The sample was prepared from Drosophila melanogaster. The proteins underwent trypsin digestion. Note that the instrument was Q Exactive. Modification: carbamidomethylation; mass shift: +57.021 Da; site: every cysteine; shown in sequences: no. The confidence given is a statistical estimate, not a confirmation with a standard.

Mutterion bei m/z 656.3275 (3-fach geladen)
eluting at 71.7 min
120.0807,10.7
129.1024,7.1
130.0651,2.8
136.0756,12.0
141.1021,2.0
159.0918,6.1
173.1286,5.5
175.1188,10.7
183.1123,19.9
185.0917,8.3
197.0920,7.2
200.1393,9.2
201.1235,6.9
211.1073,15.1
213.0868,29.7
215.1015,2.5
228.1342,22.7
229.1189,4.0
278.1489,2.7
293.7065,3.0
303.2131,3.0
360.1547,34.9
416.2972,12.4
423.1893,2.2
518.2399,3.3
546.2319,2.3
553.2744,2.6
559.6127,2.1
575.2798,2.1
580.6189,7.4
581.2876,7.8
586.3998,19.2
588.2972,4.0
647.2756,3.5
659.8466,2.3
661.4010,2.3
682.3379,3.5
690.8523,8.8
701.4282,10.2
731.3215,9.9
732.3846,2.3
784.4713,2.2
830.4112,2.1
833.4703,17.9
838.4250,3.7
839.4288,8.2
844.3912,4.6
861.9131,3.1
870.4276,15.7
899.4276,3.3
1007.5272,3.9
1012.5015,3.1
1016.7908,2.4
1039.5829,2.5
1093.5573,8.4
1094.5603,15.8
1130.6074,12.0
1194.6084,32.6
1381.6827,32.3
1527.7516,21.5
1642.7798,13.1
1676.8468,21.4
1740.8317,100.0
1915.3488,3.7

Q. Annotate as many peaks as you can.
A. y1 +R = 175.12, y2 +K = 303.21, y3 +L = 416.30, y5 +GI = 586.40, y5^2 = 293.71, y6 +D = 701.43, y10 = 1093.56, y11 +T = 1194.61, y12^2 +W = 690.85, y13 +F = 1527.75, y14 +D = 1642.78, y15^2 +P = 870.43, y15^3 = 580.62, b2 +LN = 228.13, y11-CH4SO = 1130.61, y12-NH3^2 = 682.34, y15-CH4SO^2 = 838.43, y15-NH3^2 = 861.91, b2-NH3 = 211.11, b4-NH3 = 423.19, a2 = 200.14, internal PDF = 360.15, internal PDFW = 546.23, imm(F) = 120.08, imm(W) = 159.09

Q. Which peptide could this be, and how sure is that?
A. LNPDFWTGSTM[+15.9949]DGILKR (confidence 0.99)